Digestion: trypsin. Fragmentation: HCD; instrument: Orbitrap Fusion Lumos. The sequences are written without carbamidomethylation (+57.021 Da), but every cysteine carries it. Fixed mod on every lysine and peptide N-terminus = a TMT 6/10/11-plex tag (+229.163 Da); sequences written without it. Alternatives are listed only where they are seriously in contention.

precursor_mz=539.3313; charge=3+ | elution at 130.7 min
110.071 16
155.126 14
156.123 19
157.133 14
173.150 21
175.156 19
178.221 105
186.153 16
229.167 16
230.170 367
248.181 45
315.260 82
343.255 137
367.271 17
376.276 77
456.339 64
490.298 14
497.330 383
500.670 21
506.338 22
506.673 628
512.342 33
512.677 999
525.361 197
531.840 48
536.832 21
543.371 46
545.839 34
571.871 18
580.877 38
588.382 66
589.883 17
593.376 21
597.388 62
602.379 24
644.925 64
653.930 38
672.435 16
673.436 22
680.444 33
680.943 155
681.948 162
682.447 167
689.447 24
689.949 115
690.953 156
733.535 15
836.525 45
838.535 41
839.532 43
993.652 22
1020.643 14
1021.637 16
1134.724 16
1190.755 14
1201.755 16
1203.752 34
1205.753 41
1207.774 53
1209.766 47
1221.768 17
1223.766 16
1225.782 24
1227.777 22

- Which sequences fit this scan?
  LIS[+79.9663]PYKK - 99%

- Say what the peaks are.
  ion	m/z
precursor-H3PO4+++	506.67
y4++	497.33
tag ion	230.17
b3-H3PO4	525.36
b1	343.26
a1	315.26
y1	376.28
y6-H3PO4++	588.38
b2	456.34
y5-H3PO4++	531.84
y4	993.65
b6-H3PO4++	571.87
y2++	367.27
y2	733.54

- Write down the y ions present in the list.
  y1, y2 and y4.

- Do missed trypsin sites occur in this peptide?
  1, on the C-terminal side of K6.

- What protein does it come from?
  Histone acetyltransferase type B catalytic subunit (Hat1, Q8BY71), residues 356 to 362.

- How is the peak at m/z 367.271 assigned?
  The peak at m/z 367.271 is y2++: the last 2 residues (KK), charge 2+.